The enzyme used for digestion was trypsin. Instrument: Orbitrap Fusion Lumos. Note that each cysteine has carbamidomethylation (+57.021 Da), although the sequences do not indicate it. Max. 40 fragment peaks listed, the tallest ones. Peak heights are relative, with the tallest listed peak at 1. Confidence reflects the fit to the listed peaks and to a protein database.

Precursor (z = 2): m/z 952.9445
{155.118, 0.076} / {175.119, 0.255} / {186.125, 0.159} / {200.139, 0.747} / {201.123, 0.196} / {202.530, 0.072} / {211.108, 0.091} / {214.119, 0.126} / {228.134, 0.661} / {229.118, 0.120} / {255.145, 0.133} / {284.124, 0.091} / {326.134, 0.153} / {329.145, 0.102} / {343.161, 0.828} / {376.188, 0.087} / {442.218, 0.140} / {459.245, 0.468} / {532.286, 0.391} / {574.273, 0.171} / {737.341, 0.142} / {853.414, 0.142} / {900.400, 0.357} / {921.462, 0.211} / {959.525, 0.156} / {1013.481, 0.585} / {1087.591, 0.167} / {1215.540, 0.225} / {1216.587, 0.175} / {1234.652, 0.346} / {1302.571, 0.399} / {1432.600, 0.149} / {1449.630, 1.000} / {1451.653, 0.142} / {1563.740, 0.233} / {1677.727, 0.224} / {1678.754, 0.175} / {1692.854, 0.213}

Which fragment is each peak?
175.119 is y1 +R; 459.245 is y3 +FH; 574.273 is y4 +D; 737.341 is y5 +Y; 900.400 is y6 +Y; 1013.481 is y7 +I; 1215.540 is y9 +SD; 1302.571 is y10 +S; 1449.630 is y11 +F; 228.134 is b2 +NI; 343.161 is b3 +D; 442.218 is y3-NH3; 211.108 is b2-NH3; 326.134 is b3-NH3; 200.139 is a2; 201.123 is ID-CO internal; 229.118 is ID internal; 376.188 is DIF internal

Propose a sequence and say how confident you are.
NIDIFSSDIYYDFHR [almost certain, 99%]